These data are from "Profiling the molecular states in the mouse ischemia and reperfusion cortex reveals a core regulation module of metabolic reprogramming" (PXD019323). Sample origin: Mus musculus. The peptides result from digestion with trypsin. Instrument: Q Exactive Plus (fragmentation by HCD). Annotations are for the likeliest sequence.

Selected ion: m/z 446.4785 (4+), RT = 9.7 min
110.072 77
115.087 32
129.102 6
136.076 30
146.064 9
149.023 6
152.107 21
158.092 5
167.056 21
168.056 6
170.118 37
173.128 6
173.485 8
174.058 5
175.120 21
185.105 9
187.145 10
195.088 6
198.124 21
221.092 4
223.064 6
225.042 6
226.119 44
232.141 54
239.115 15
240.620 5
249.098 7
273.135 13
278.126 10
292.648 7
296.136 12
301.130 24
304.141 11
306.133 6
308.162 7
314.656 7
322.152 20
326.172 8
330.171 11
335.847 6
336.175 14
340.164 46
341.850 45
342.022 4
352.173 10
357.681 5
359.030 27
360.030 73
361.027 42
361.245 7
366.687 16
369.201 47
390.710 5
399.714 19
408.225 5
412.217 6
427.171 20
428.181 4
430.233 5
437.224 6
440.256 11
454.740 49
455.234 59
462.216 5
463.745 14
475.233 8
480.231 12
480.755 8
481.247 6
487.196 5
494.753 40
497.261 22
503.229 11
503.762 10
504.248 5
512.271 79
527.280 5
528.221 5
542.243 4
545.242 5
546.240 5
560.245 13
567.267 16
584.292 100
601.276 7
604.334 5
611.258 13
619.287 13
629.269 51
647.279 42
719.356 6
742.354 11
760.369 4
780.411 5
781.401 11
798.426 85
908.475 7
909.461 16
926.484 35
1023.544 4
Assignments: 584.292 = y5+, 798.426 = y6+, 512.271 = y8++, 110.072 = H immonium, 455.234 = y7-NH3++, 232.141 = y2+, 629.269 = b6-H2O+, 454.740 = y7-H2O++, 369.201 = y3+, 340.164 = b3+, 341.850 = y8+++, 226.119 = int(PQ), 647.279 = b6+, 926.484 = y7+, 136.076 = Y immonium, 301.130 = int(HY), 497.261 = y4+, 198.124 = int(PQ-CO), 175.120 = y1+, 322.152 = b3-H2O+, 399.714 = y6++, 909.461 = y7-NH3+, 567.267 = y5-NH3+, 239.115 = int(TH), 463.745 = y7++, 560.245 = b5+, 619.287 = a6+, 273.135 = int(HY-CO), 480.231 = y4-NH3+, 781.401 = y6-NH3+, 440.256 = int(PQK(+86.04)), 742.354 = b7-H2O+, 503.229 = b4+, 352.173 = y3-NH3+, 503.762 = y8-NH3++, 185.105 = y3++, 475.233 = a4+, 292.648 = y5++, 908.475 = y7-H2O+, 195.088 = int(HG), 780.411 = y6-H2O+, 390.710 = y6-H2O++, 240.620 = y4-NH3++, 430.233 = int(QK(+86.04)S), 158.092 = y1-NH3+, 760.369 = b7+, 1023.544 = y8+, 221.092 = int(YG), 542.243 = b5-H2O+
Peptide: TTHYGSLPQK(+86.04)SQHGR - 90%
Molecular formula: C76H119N25O25
Monoisotopic mass: 1781.8809 Da
Precursor error: +2.2 ppm
Matched intensity: 67%
Protein match: Myelin basic protein (Mbp, P04370)
Order not fixed by the main ion series: T1-H3